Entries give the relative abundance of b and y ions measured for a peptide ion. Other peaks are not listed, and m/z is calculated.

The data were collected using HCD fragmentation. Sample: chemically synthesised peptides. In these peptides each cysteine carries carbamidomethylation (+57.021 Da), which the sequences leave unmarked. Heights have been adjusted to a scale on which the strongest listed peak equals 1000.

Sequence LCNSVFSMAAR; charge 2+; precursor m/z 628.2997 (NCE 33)
<peaks>
1. 175.119 | 789 "y1"
2. 246.156 | 42 "y2"
3. 274.122 | 335 "b2"
4. 317.193 | 75 "y3"
5. 388.165 | 67 "b3"
6. 391.205 | 57 "y7²⁺"
7. 448.234 | 67 "y4"
8. 475.197 | 54 "b4"
9. 535.266 | 319 "y5"
10. 682.334 | 902 "y6"
11. 781.403 | 328 "y7"
12. 868.435 | 388 "y8"
13. 982.477 | 1000 "y9"
14. 1142.508 | 134 "y10"
</peaks>

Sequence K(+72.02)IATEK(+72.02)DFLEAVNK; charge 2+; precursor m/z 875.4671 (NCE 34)
<peaks>
1. 147.113 | 417 "y1"
2. 261.156 | 1000 "y2"
3. 314.207 | 829 "b2"
4. 360.224 | 319 "y3"
5. 385.245 | 658 "b3"
6. 431.261 | 718 "y4"
7. 486.292 | 95 "b4"
8. 560.304 | 502 "y5"
9. 673.388 | 367 "y6"
10. 820.456 | 325 "y7"
11. 930.478 | 100 "b7"
12. 935.483 | 304 "y8"
13. 1077.546 | 143 "b8"
14. 1135.599 | 330 "y9"
15. 1264.642 | 202 "y10"
16. 1365.690 | 271 "y11"
17. 1436.727 | 750 "y12"
</peaks>

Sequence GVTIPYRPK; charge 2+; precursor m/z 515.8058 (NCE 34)
<peaks>
1. 147.113 | 50 "y1"
2. 157.097 | 120 "b2"
3. 244.166 | 24 "y2"
4. 258.145 | 270 "b3"
5. 330.695 | 139 "y5²⁺"
6. 371.229 | 8 "b4"
7. 387.237 | 7 "y6²⁺"
8. 400.267 | 8 "y3"
9. 563.330 | 42 "y4"
10. 631.345 | 27 "b6"
11. 660.383 | 1000 "y5"
12. 773.467 | 84 "y6"
13. 874.515 | 132 "y7"
</peaks>

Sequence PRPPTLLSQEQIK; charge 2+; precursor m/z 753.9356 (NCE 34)
<peaks>
1. 147.113 | 529 "y1"
2. 254.161 | 1000 "b2"
3. 260.197 | 266 "y2"
4. 388.255 | 91 "y3"
5. 431.761 | 66 "b8²⁺"
6. 495.790 | 111 "b9²⁺"
7. 517.298 | 95 "y4"
8. 549.314 | 51 "b5"
9. 560.311 | 300 "b10²⁺"
10. 624.341 | 473 "b11²⁺"
11. 627.359 | 225 "y11²⁺"
12. 645.357 | 43 "y5"
13. 662.398 | 163 "b6"
14. 680.883 | 96 "b12²⁺"
15. 732.389 | 123 "y6"
16. 775.482 | 454 "b7"
17. 845.473 | 36 "y7"
18. 862.515 | 92 "b8"
19. 990.573 | 270 "b9"
20. 1119.616 | 623 "b10"
21. 1156.657 | 39 "y10"
22. 1247.674 | 639 "b11"
23. 1253.710 | 670 "y11"
24. 1360.758 | 204 "b12"
</peaks>

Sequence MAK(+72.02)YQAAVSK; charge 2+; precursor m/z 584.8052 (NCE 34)
<peaks>
1. 147.113 | 142 "y1"
2. 203.085 | 179 "b2"
3. 234.145 | 446 "y2"
4. 333.213 | 193 "y3"
5. 347.665 | 8 "b5²⁺"
6. 383.184 | 9 "b6²⁺"
7. 403.201 | 676 "b3"
8. 404.250 | 218 "y4"
9. 475.287 | 316 "y5"
10. 483.766 | 138 "y8²⁺"
11. 519.285 | 17 "y9²⁺"
12. 566.264 | 23 "b4"
13. 603.346 | 371 "y6"
14. 694.323 | 22 "b5"
15. 765.360 | 34 "b6"
16. 766.409 | 1000 "y7"
17. 836.397 | 26 "b7"
18. 935.466 | 6 "b8"
19. 966.525 | 386 "y8"
20. 1037.563 | 278 "y9"
</peaks>

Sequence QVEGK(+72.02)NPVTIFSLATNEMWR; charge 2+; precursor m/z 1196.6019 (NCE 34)
<peaks>
1. 175.119 | 268 "y1"
2. 228.134 | 167 "b2"
3. 357.177 | 148 "b3"
4. 414.198 | 185 "b4"
5. 492.239 | 114 "y3"
6. 728.357 | 69 "b6"
7. 836.372 | 223 "y6"
8. 907.409 | 347 "y7"
9. 1020.493 | 84 "y8"
10. 1107.525 | 369 "y9"
11. 1254.594 | 902 "y10"
12. 1367.678 | 359 "y11"
13. 1468.725 | 544 "y12"
14. 1664.846 | 1000 "y14"
15. 1778.889 | 304 "y15"
</peaks>